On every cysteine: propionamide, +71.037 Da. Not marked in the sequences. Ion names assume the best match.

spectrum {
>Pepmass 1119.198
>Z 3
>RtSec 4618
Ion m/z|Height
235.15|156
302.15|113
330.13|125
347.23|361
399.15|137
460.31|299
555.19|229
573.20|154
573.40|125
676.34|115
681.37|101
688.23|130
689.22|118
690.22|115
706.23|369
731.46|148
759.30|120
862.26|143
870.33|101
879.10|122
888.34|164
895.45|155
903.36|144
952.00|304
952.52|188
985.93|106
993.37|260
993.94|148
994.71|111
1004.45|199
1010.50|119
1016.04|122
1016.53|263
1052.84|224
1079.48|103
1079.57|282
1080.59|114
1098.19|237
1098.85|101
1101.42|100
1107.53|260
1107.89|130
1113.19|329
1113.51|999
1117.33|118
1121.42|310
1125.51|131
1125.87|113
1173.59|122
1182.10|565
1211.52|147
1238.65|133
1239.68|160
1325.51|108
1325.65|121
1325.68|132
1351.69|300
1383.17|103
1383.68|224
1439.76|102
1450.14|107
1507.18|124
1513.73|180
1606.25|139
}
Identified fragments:
330.13	b3
347.23	y3
399.15	b4-H2O
460.31	y4
573.20	b5-H2O
573.40	y5
676.34	y15++
688.23	b6-H2O
706.23	b6
731.46	y7
862.26	b7-H2O
895.45	y19++
952.00	y20++
993.37	b8
993.94	b17-H2O++
1016.04	y21++
1079.48	b20-H2O++
1079.57	y11
1113.19	precursor-H2O+++
1113.51	precursor-NH3+++
1121.42	b9
1173.59	y24-NH3++
1182.10	y24++
1238.65	y25++
1325.51	b11
1325.68	y26++
1351.69	y15
1383.17	y27++
1383.68	y27++ isotope
1513.73	y29++
Candidate: EAESCDCLQGFQLTHSLGGGTGSGM(ox)GTLLISK
Confidence: 0.60
Other possibilities: EAESCDCLQGFQLTHSLGGGTGSGM(ox)GTLLLSK (0.30)
Precursor neutral mass: 3354.572 Da

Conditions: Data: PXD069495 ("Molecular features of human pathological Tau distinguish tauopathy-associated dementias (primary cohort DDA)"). The biological material was derived from Homo sapiens. Sample details: material: cerebral cortex; clinical group: chronic traumatic encephalopathy; extract: sarkosyl-insoluble fraction. The protein sample was treated with trypsin for digestion. Instrument = timsTOF Pro.